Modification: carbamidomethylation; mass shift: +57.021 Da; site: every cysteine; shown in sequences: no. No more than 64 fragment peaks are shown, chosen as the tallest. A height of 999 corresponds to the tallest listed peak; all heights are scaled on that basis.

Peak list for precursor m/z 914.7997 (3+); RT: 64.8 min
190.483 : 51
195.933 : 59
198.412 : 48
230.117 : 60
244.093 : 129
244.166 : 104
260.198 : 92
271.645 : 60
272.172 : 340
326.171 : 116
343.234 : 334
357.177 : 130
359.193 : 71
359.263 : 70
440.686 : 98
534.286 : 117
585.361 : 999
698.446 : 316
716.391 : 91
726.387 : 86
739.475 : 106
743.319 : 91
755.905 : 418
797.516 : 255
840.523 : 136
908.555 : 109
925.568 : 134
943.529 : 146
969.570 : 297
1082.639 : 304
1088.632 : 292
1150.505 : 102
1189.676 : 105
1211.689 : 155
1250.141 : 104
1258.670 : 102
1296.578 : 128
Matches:
1. QDLAYERQYEQQTYQVIPEVIK as its M+1 isotope (90%)
Modified residues: none | Elemental formula: C123H189N31O40 | From protein: Eukaryotic translation initiation factor 3 subunit L (EIF3L, Q9Y262) | Species: Homo sapiens | Measured neutral mass: 2741.377 Da (M+1 peak) | Order not fixed by the main ion series: Q1-D2, A4-E10, P18-E19, I21-K22
Peak assignments: 260.198 = y2, 359.263 = y3, 585.361 = y5, 698.446 = y6, 797.516 = y7, 925.568 = y8, 1088.632 = y9, 1189.676 = y10, 244.093 = b2, 357.177 = b3, 1296.578 = b10, 908.555 = y8-NH3, 1150.505 = b9-NH3, 326.171 = internal-PEV

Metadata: Material from Homo sapiens was analysed. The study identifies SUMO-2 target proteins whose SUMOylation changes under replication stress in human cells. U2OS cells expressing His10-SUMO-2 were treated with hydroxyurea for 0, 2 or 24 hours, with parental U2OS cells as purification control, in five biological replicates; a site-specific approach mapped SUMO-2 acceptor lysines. Enzyme: trypsin. Fragmentation | HCD.